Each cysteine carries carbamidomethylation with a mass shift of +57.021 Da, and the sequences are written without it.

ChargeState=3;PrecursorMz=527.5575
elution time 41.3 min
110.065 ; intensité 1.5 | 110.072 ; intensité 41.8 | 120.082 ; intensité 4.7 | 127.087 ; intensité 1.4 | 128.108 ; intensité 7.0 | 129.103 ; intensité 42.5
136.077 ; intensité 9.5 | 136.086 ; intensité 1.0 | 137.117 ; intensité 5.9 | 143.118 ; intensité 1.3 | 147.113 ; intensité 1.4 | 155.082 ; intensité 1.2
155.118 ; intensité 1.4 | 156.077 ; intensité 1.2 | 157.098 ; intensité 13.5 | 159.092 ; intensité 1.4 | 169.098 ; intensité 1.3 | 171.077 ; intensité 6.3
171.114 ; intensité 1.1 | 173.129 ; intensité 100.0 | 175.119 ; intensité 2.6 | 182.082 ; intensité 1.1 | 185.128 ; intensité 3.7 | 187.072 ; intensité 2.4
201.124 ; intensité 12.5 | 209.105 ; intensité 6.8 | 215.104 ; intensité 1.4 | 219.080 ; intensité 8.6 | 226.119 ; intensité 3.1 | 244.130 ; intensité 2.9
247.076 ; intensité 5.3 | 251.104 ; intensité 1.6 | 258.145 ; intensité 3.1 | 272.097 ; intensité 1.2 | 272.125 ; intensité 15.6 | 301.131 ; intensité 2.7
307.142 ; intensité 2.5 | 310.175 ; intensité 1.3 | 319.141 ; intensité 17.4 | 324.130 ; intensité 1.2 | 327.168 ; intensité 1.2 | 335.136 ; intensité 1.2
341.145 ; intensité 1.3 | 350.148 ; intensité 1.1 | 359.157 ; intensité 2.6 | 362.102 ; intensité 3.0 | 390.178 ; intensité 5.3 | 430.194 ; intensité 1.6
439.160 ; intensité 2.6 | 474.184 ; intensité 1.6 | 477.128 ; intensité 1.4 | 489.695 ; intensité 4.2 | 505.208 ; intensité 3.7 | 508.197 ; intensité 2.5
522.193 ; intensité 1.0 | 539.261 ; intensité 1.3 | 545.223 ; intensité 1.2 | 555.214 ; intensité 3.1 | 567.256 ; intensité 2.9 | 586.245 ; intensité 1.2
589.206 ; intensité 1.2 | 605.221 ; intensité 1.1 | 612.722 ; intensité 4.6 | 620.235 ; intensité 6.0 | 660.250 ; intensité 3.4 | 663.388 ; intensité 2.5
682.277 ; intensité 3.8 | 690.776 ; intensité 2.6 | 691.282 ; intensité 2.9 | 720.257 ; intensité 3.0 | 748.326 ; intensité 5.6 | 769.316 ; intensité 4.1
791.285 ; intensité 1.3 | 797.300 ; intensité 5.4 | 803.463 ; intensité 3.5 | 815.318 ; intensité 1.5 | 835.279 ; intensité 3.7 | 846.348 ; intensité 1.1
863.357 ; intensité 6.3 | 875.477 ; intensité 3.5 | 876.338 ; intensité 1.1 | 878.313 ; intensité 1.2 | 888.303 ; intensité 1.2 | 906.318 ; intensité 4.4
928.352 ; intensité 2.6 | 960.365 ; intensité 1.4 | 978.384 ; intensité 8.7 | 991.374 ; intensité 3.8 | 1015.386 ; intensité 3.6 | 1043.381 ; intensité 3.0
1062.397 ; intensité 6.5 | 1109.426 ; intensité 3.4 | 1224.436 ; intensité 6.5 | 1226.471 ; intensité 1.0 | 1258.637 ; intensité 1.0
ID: SLGVDMDDKDDAHY
Estimated confidence: 0.99
Elemental formula: C65H97N17O27S
Cleavages seen: 12 of 13
Protein match: GTP-binding protein 4 (GTPBP4, Q9BZE4)
Position in protein: 526-539
Species: Homo sapiens
Measured neutral mass: 1579.651 Da
Order not fixed by the main ion series: S1-L2
Identified fragments: 110.072: immonium H | 129.103: GV-CO internal | 136.077: immonium Y | 143.118: LG-CO internal | 157.098: GV internal | 171.114: LG internal | 173.129: a2+ | 182.082: y1+ | 187.072: DA internal | 201.124: b2+ | 209.105: AH internal | 215.104: VD internal | 219.080: DM-CO internal | 244.130: DK internal | 247.076: DM internal | 258.145: b3+ | 272.125: GVD internal | 301.131: y2-H2O+ | 319.141: y2+ | 324.130: DAH internal | 359.157: DDK internal | 362.102: DMD internal | 390.178: y3+ | 430.194: KDDA internal | 439.160: DDAH internal | 474.184: DDKD internal | 477.128: DMDD internal | 489.695: y8++ | 505.208: y4+ | 555.214: y9++ | 612.722: y10++ | 620.235: y5+ | 690.776: y12++ | 691.282: b13-H2O++ | 748.326: y6+ | 815.318: b8-H2O+ | 863.357: y7+ | 960.365: y8-H2O+ | 978.384: y8+ | 1109.426: y9+ | 1224.436: y10+

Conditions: Sample source (organism): Homo sapiens. Conditions of this sample: material: cultured colon cancer cells; method: Q Exactive LC-MS/MS. Fragmentation method: HCD.